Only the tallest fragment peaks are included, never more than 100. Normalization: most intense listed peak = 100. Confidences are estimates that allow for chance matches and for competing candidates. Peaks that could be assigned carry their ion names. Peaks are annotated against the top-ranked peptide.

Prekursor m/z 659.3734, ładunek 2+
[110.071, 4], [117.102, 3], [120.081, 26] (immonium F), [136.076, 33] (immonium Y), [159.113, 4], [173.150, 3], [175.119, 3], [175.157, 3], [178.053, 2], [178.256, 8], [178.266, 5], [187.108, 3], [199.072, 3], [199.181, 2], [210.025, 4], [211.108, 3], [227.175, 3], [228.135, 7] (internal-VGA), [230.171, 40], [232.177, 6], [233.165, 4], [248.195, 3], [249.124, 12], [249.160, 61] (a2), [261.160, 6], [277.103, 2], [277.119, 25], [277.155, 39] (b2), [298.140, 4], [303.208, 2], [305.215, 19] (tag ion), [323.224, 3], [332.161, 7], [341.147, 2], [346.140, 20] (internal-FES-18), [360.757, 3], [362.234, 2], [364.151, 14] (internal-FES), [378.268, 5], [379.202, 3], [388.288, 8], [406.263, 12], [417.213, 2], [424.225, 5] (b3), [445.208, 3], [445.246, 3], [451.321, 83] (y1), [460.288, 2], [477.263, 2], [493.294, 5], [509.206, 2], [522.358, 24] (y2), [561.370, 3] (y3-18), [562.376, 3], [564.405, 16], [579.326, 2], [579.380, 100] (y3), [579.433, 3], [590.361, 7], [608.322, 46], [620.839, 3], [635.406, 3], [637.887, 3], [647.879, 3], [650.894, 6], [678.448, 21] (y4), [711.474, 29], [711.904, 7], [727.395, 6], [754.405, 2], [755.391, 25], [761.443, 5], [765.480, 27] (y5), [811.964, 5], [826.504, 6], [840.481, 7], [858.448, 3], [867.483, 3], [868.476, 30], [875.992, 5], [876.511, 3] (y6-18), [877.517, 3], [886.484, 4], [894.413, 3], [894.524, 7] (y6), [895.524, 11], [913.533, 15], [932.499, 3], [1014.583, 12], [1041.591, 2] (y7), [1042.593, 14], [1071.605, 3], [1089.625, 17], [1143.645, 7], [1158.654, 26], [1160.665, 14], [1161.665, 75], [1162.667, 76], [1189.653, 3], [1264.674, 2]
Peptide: YIFESVGAK(+304.21)
Assignment confidence: 99%
PTMs: a TMTpro tag on K9
Elemental formula: C56[13C]7H97N11[15N]2O17
Calculated monoisotopic mass: 1316.7301 Da
Explained intensity: 40%
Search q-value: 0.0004
Species: Mus musculus
Neutral mass: 1316.732 Da
Stretches of unproven order: Y1-I2

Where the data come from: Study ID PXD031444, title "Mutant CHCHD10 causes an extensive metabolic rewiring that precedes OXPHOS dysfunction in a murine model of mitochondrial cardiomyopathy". Sample species: Mus musculus. The sample: material: heart. The peptides result from digestion with trypsin. Acquisition details: instrument Orbitrap Fusion Lumos, fragmentation HCD.